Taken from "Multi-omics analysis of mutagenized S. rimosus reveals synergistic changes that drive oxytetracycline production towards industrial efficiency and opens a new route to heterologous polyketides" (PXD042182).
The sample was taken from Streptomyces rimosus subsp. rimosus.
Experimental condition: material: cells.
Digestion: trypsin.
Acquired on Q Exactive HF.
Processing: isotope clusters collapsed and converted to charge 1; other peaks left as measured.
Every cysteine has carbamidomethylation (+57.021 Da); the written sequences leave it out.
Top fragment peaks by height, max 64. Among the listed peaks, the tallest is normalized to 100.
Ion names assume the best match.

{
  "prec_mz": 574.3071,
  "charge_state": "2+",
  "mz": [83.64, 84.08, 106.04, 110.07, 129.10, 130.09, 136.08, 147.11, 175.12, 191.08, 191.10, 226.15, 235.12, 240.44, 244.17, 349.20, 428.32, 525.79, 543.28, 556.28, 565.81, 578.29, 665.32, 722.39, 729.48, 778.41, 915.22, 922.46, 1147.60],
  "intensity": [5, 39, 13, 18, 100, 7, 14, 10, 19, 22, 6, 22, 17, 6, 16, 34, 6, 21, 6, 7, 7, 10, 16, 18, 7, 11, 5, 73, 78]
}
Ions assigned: 175.12 (y1), 578.29 (y6), 665.32 (y7), 778.41 (y8), 922.46 (y10), 525.79 (y11 2+), 226.15 (b2), 84.08 (imm(K-NH3))
Match: PKGSLSGGTSTR, confident
Elemental formula: C46H82N16O18
Calculated monoisotopic mass: 1146.5993 Da
Mass error: +0.3 ppm
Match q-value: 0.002
Species: Streptomyces rimosus
Neutral mass: 1146.600 Da